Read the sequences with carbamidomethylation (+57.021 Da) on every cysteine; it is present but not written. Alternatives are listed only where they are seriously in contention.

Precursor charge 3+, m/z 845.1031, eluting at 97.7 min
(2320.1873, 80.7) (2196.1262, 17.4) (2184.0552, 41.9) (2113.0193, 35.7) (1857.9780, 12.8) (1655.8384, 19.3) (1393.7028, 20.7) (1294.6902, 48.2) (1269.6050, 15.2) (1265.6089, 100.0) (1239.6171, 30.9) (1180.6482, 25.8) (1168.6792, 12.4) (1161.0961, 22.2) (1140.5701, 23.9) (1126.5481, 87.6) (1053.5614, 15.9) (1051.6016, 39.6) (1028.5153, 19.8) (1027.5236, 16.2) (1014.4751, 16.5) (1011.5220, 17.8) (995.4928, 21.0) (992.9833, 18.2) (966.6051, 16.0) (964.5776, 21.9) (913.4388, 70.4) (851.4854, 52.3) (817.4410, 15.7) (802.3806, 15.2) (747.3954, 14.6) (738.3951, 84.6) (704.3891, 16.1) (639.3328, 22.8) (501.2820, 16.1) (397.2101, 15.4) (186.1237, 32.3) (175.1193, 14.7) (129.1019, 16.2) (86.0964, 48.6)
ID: NVPARSDLSADINESLIVELYSK (prob. 90%)
Mods: none; Bond coverage: 11 of 22; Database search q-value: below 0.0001
Fragment matches: 1126.5481 (b11), 738.3951 (y6), 2320.1873 (y21), 851.4854 (y7), 86.0964 (L/I immonium), 1294.6902 (y11), 1051.6016 (y9), 186.1237 (a2), 1239.6171 (b12), 1180.6482 (y10), 639.3328 (y5), 964.5776 (y8), 1011.5220 (b10), 129.1019 (y1-H2O), 704.3891 (y12++), 397.2101 (y3)

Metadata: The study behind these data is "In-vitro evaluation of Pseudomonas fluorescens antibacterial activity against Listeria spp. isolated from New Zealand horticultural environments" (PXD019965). Biological source: Pseudomonas fluorescens. The sample: material: cells; medium: BHI broth; time: 24 h growth; extract: whole-cell lysate, tryptic digest. Protein digestion was performed with trypsin. Instrument = TripleTOF 6600.